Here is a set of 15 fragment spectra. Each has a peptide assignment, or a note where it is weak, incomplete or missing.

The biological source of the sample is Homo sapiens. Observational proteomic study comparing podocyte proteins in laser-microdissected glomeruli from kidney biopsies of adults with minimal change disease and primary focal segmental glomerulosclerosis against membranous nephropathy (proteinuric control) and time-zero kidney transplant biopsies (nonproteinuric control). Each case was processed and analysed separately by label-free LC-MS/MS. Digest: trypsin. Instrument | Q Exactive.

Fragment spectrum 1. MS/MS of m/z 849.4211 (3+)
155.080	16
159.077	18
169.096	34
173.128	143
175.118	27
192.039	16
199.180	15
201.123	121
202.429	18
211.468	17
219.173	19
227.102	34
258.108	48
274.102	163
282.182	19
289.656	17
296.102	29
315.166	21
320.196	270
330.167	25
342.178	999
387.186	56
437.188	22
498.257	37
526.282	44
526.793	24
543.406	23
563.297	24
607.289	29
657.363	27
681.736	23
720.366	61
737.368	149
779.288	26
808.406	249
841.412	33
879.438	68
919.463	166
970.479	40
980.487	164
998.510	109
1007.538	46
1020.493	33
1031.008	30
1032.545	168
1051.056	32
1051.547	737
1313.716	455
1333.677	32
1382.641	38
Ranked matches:
1. SDALGGRYVLYSVHLDGFLFC(+57.02)R via the M+1 peak	55%
2. QATSRLVVGEGEGSQGASGPAATM(+15.99)LR	10%
3. anything else	35%
Peak identities (best match): y1 = 175.118; b3 = 274.102; b4 = 387.186; b9 = 919.463; b10 = 1032.545

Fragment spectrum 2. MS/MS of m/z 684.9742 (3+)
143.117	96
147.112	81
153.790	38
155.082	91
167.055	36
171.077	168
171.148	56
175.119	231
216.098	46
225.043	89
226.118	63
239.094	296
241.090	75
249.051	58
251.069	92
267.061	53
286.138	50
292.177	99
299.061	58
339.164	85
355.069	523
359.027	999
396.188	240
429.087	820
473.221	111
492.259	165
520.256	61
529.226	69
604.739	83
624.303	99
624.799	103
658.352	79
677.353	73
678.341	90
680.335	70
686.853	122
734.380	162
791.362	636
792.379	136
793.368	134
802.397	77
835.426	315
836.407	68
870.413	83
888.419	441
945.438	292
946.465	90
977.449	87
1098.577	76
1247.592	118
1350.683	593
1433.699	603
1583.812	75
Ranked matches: unknown

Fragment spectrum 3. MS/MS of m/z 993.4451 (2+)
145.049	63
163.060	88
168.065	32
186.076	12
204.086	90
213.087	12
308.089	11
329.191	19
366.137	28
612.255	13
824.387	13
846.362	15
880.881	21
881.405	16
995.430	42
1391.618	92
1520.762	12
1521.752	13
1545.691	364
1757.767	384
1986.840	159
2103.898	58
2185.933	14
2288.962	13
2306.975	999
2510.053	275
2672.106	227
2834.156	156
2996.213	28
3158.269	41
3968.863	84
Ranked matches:
1. DIPDPGPP(+15.99)GDQGP(+15.99)P(+15.99)GPDGPR	15%
2. DIPDPGPP(+15.99)GDQGPP(+15.99)GP(+15.99)DGPR	15%
3. anything else	70%
Peak identities (best match): y3 = 329.191; y8 = 824.387; y9 = 881.405; y14 = 1391.618; y16 = 1545.691; y18 = 1757.767

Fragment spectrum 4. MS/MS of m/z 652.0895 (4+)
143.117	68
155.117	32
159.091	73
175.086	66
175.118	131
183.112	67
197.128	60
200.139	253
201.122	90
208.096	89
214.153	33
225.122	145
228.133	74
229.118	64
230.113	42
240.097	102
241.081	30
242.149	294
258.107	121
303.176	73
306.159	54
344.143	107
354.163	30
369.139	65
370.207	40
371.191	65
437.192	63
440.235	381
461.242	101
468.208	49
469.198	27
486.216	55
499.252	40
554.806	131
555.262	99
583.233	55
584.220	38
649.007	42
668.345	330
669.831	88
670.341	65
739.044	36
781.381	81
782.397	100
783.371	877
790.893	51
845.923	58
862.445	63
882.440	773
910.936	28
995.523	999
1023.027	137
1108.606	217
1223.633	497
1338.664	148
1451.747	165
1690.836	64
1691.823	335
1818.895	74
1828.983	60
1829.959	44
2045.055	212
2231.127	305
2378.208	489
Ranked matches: unknown

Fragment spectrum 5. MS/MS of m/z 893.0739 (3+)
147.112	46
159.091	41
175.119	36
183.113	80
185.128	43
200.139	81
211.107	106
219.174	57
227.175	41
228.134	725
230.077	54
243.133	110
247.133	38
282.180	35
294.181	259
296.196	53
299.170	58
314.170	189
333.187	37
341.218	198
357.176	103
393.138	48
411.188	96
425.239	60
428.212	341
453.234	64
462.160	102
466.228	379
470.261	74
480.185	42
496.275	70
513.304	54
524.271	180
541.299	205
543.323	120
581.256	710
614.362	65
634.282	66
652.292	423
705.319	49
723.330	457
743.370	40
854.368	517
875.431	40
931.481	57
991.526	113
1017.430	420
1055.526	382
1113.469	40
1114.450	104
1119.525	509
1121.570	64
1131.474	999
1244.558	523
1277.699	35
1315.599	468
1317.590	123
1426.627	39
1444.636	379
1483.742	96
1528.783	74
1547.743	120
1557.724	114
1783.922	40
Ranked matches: unidentified

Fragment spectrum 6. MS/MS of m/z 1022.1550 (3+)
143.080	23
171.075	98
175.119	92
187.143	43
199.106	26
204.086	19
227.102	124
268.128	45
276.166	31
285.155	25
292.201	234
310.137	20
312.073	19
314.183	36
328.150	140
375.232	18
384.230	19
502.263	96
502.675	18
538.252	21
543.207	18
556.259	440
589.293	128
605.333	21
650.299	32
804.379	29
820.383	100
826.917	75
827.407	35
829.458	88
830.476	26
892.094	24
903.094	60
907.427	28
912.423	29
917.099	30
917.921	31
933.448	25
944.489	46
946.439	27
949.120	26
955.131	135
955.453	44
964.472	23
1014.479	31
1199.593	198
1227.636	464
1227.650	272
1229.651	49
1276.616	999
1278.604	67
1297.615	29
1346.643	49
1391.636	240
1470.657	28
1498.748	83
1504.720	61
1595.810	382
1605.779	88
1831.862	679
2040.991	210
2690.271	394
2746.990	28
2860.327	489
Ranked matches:
1. GFP(+15.99)GPP(+15.99)GPDGLP(+15.99)GSMGPP(+15.99)GTPSVDHGFLVTR	30%
2. anything else	70%
Peak identities: y1 = 175.119; int(P(+15.99)GP) = 268.128; y2 = 276.166; y3 = 375.232; y11-H2O 2+ = 605.333; y16 2+ = 826.917; y7 = 829.458; y8 = 944.489; y19-H2O 2+ = 955.453; y19 2+ = 964.472; y11 = 1227.650; y14 = 1498.748; y15 = 1595.810; y20 = 2040.991; b28 = 2690.271; y29 = 2860.327

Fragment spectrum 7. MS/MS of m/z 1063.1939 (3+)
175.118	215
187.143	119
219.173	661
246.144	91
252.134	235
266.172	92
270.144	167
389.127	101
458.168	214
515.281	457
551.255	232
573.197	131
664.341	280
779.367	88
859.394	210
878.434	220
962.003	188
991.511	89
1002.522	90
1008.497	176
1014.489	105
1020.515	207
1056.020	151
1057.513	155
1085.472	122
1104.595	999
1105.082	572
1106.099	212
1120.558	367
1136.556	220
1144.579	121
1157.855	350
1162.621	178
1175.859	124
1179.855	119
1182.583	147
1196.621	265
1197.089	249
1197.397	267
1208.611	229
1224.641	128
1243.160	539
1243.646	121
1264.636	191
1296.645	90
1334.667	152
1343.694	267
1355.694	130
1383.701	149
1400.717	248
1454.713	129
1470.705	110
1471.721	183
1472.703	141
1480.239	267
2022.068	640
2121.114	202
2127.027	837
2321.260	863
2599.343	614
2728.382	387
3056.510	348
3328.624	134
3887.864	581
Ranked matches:
1. MPC(+57.02)AEDYLSVVLNQLC(+57.02)VLHEK(+14.02)TPVSDR	25%
2. MPC(+57.02)AEDYLSVVLNQLC(+57.02)VLHE(+14.02)KTPVSDR	5%
3. MPC(+57.02)AEDYLSVVLNQLC(+57.02)VLHEKTPVSD(+14.02)R	5%
4. anything else	65%
Peak identities (best match): y1 = 175.118; b3 = 389.127; int(PC(+57.02)AE) = 458.168; int(PC(+57.02)AED) = 573.197; y16 2+ = 962.003; y17-H2O 2+ = 1002.522; precursor-NH3 3+ = 1057.513; y19 2+ = 1104.595; y23-H2O 2+ = 1355.694; y12 = 1454.713; y25-NH3 2+ = 1471.721; y25 2+ = 1480.239; y17 = 2022.068; y18 = 2121.114; y20 = 2321.260; y22 = 2599.343; y23 = 2728.382; y26 = 3056.510

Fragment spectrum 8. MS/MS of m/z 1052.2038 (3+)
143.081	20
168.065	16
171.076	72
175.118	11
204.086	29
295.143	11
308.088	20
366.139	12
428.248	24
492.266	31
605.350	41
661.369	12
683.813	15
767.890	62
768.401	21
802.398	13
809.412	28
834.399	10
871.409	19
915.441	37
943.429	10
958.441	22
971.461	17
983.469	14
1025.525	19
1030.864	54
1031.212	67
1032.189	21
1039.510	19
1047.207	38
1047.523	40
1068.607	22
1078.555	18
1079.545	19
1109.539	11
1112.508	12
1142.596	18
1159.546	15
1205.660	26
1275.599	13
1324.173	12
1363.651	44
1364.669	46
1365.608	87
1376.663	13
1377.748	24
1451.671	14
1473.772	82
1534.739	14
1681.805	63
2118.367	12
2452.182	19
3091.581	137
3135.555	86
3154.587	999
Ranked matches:
1. K(+14.02)VADALTNAVAHVDDM(+15.99)PNALSALSDLHAHK	30%
2. KVAD(+14.02)ALTNAVAHVDDM(+15.99)PNALSALSDLHAHK	5%
3. anything else	65%
Peak identities (best match): b4 = 428.248; y4 = 492.266; y5 = 605.350; b15 2+ = 767.890; y15-NH3 2+ = 802.398; precursor-CH4SO 3+ = 1030.864; b11 = 1068.607; y10 = 1078.555; b22-NH3 2+ = 1109.539; b12 = 1205.660; y14 = 1473.772; b16 = 1681.805; precursor = 3154.587

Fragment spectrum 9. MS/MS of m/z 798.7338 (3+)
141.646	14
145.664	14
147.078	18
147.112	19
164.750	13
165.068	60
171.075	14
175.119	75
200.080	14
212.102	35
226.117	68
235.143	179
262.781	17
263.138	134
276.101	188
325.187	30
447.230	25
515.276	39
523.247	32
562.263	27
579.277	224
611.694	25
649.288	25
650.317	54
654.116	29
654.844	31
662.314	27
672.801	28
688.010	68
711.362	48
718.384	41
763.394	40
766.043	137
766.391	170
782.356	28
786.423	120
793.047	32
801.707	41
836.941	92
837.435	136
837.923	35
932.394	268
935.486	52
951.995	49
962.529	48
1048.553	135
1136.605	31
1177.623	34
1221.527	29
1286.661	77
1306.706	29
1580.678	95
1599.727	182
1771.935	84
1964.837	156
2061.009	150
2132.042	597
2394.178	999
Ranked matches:
1. VYAC(+57.02)EVTHQGLSSPVTK(+14.02)SFNR	35%
2. anything else	65%
Peak identities: y1 = 175.119; a2 = 235.143; b2 = 263.138; y14 2+ = 786.423; precursor-NH3 3+ = 793.047; y15 2+ = 836.941; y15 2+ M+1 = 837.435; y8 = 962.529; y10 = 1136.605; y12 = 1306.706; y16 = 1771.935; y18 = 2061.009; y19 = 2132.042; precursor = 2394.178

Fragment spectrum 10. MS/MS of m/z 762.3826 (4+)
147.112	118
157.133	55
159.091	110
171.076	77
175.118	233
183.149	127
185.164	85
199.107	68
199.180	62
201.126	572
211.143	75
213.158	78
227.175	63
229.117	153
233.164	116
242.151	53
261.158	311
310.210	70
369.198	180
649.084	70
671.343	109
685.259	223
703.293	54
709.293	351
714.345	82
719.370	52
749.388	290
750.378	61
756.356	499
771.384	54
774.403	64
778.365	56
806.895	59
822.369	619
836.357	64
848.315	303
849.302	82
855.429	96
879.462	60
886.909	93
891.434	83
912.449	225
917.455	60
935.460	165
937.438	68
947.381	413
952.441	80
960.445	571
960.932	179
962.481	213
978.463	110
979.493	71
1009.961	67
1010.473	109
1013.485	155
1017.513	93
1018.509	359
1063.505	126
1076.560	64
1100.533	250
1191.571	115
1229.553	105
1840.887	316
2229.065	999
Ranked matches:
1. IFVGSSQVPIVFENTDLHSYVVMN(+0.98)HGR	70%
2. IFVGSSQVPIVFEN(+0.98)TDLHSYVVMNHGR	15%
3. anything else	15%
Peak identities (best match): y1 = 175.118; a2 = 233.164; b2 = 261.158; int(VPI) = 310.210; y3 = 369.198; y6 = 714.345; b7 = 719.370; y13-H2O 2+ = 756.356; y14 2+ = 822.369; y15 2+ = 886.909; y16 2+ = 960.445; y26 3+ = 978.463; y17 2+ = 1009.961; y9 = 1063.505; y19 = 2229.065

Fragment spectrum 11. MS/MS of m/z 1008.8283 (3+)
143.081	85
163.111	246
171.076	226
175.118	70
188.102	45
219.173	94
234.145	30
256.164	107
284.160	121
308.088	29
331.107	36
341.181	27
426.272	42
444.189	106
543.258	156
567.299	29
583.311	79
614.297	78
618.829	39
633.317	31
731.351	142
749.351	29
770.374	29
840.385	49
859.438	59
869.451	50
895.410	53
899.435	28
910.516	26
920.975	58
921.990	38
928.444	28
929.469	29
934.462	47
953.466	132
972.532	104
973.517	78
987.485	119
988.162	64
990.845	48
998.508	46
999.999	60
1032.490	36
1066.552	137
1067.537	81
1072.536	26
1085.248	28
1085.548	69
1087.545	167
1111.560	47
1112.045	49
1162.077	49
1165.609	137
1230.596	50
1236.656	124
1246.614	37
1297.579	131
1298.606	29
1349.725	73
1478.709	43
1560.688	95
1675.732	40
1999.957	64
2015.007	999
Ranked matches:
1. DADLRPGDIIVAINGESAEGM(+15.99)LHAEAQSK via the M+1 peak	45%
2. DADLRPGDIIVAIN(+0.98)GESAEGM(+15.99)LHAEAQSK	40%
Peak identities (best match): y2 = 234.145; b11 2+ = 583.311; b12 2+ = 618.829; y6 = 633.317; y7 = 770.374; b8 = 840.385; b9 = 953.466; b10 = 1066.552; b11 = 1165.609; b12 = 1236.656; b13 = 1349.725; y15 = 1560.688

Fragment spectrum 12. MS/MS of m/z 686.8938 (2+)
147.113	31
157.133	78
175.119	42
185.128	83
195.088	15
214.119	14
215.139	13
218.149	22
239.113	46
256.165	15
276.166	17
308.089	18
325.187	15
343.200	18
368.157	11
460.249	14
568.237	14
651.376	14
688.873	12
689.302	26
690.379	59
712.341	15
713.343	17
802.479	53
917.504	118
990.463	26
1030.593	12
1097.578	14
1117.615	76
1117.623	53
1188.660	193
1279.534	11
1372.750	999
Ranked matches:
1. ALASIDSK(+14.02)LNQAK	85%
2. anything else	15%
Peak identities: y1 = 147.113; a2 = 157.133; b2 = 185.128; y2 = 218.149; b3 = 256.165; b4-H2O = 325.187; b4 = 343.200; y4 = 460.249; y12 2+ = 651.376; y7 = 802.479; y8 = 917.504; y9 = 1030.593; y10 = 1117.623; y11 = 1188.660

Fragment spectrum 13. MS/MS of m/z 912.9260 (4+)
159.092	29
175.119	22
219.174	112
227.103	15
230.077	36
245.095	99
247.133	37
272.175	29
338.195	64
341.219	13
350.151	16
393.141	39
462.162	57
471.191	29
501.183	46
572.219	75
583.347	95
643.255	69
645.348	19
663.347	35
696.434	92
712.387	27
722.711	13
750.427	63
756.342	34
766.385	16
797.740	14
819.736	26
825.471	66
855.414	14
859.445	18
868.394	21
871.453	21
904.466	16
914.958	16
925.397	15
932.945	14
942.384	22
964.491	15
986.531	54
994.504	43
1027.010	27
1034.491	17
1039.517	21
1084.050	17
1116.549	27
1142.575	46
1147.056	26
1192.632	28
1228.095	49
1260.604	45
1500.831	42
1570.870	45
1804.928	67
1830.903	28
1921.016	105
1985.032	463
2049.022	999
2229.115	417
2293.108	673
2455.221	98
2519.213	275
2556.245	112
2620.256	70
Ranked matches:
1. NDYSYWLSTPEP(+15.99)MPM(+15.99)SM(+15.99)APITGENIRPFISR	10%
2. NDYSYWLSTPEP(+15.99)MP(+15.99)MSM(+15.99)APITGENIRPFISR	10%
3. NDYSYWLSTPEPM(+15.99)PM(+15.99)SM(+15.99)APITGENIRPFISR	5%
4. NDYSYWLSTPEPM(+15.99)P(+15.99)MSM(+15.99)APITGENIRPFISR	5%
5. anything else	70%
Peak identities (best match): imm W = 159.092; y1 = 175.119; int(PE) = 227.103; b2 = 230.077; int(P(+15.99)M) = 245.095; int(YW) = 350.151; b3 = 393.141; b4-H2O = 462.162; int(PEP(+15.99)M) = 471.191; y11 2+ = 645.348; y13 2+ = 750.427; y15 2+ = 859.445; b7 = 942.384; y20 2+ = 1147.056; y14 = 1570.870; y16 = 1804.928; y18-CH4SO = 1985.032; y18 = 2049.022; y20-CH4SO = 2229.115; y20 = 2293.108; y22-CH4SO = 2455.221; y22 = 2519.213; y23-CH4SO = 2556.245; y23 = 2620.256

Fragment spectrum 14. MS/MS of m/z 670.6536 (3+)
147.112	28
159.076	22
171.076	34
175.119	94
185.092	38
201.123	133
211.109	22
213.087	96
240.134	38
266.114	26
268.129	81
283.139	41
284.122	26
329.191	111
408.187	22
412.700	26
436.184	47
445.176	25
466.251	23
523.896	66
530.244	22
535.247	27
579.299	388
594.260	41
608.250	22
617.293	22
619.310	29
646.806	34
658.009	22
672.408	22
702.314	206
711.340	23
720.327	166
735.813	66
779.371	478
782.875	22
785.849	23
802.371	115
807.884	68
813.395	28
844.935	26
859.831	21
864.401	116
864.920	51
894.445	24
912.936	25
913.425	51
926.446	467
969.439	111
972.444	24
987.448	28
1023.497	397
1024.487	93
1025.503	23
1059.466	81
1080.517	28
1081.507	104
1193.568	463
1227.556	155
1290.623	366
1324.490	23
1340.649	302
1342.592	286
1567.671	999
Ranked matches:
1. QGPP(+15.99)GPP(+15.99)GPP(+15.99)GPP(+15.99)SFP(+15.99)GPHR	70%
2. anything else	30%
Peak identities: int(P(+15.99)G) = 171.076; y1 = 175.119; int(PP(+15.99)) = 211.109; b3-NH3 = 266.114; int(GPP(+15.99)) = 268.129; b3 = 283.139; b5-NH3 = 436.184; y4 = 466.251; int(PP(+15.99)GPP(+15.99)G) = 535.247; y5 = 579.299; b8-H2O = 702.314; b8 = 720.327; y15 2+ = 779.371; y16 2+ = 807.884; y7 = 813.395; y17 2+ = 864.401; y18 2+ = 912.936; y8 = 926.446; b11-H2O = 969.439; b11 = 987.448; y9 = 1023.497; y10 = 1080.517; y11 = 1193.568; y12 = 1290.623

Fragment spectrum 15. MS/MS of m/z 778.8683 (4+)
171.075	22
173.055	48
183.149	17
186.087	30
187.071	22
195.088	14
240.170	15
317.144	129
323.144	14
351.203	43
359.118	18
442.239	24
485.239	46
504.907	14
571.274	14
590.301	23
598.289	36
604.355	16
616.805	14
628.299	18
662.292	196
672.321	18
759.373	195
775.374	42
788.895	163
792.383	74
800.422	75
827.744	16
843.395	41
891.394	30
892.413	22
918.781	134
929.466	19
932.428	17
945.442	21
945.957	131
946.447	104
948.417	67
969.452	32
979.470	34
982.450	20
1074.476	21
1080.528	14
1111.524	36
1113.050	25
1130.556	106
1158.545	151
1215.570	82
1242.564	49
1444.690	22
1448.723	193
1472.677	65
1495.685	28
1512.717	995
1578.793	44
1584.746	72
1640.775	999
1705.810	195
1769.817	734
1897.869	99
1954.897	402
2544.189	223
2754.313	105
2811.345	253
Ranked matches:
1. GDEGPIGHQGPIGQEGAP(+15.99)GRPGSP(+15.99)GLP(+15.99)GM(+15.99)P(+15.99)GR	20%
2. GDEGPIGHQGPIGQEGAPGRP(+15.99)GSP(+15.99)GLP(+15.99)GM(+15.99)P(+15.99)GR	20%
3. anything else	60%
Peak identities (best match): int(P(+15.99)G) = 171.075; b2 = 173.055; int(QG) = 186.087; int(EG) = 187.071; int(GH) = 195.088; int(GHQ) = 323.144; b4 = 359.118; y15 3+ = 504.907; int(PIGHQG) = 590.301; y6-CH4SO = 598.289; y6 = 662.292; b14 2+ = 672.321; y7 = 775.374; y16 2+ = 792.383; b9 = 891.394; y28 3+ = 918.781; y9 = 945.442; b10 = 948.417; y23 2+ = 1111.524; a12 = 1130.556; b12 = 1158.545; b13 = 1215.570; y15-CH4SO = 1448.723; b15 = 1472.677; y15-NH3 = 1495.685; y15 = 1512.717; y17 = 1640.775; y18-CH4SO = 1705.810; y18 = 1769.817; y19 = 1897.869; y20 = 1954.897; y26 = 2544.189; y28 = 2754.313; y29 = 2811.345